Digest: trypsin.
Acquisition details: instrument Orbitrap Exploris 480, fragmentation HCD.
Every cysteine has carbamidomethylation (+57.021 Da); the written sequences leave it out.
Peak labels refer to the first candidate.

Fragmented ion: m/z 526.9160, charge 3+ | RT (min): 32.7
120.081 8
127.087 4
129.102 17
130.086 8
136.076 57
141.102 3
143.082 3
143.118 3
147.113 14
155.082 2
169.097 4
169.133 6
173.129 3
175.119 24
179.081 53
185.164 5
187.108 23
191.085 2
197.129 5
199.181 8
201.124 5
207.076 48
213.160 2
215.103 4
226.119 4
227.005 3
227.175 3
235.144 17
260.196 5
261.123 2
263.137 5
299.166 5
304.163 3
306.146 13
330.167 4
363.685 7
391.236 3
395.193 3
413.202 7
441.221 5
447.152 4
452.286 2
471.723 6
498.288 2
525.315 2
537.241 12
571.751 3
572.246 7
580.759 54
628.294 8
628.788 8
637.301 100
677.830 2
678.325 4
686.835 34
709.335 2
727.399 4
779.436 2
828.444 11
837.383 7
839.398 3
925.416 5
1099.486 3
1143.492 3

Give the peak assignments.
y1+ +R (175.119), y2+ +E (304.163), y3+ +H (441.221), y4++ +R (299.166), y5++ +E (363.685), y7++ +SE (471.723), y8++ +M (537.241), y9++ +S (580.759), y11++ +VL (686.835), b1+ +(carb)-Y (207.076), b2+ +V (306.146), b5+ +LSM (637.301), y5-NH3+ (709.335), y7-NH3+ (925.416), y9-NH3+ (1143.492), y9-H2O++ (571.751), y9-NH3++ (572.246), y10-H2O++ (628.294), y10-NH3++ (628.788), y11-H2O++ (677.830), y11-NH3++ (678.325), a1+ (179.081), a3+ (391.236), internal-LS-CO (173.129), internal-VL-CO (185.164), internal-LS (201.124), internal-VL (213.160), Imm-Y (136.076)

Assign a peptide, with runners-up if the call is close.
(carb)-YVLSMSEERHER
ID confidence: strong
Alternative assignments: none in contention

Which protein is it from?
Probable ATP-dependent RNA helicase DDX41 (DDX41, Q9UJV9), residues 151 to 162.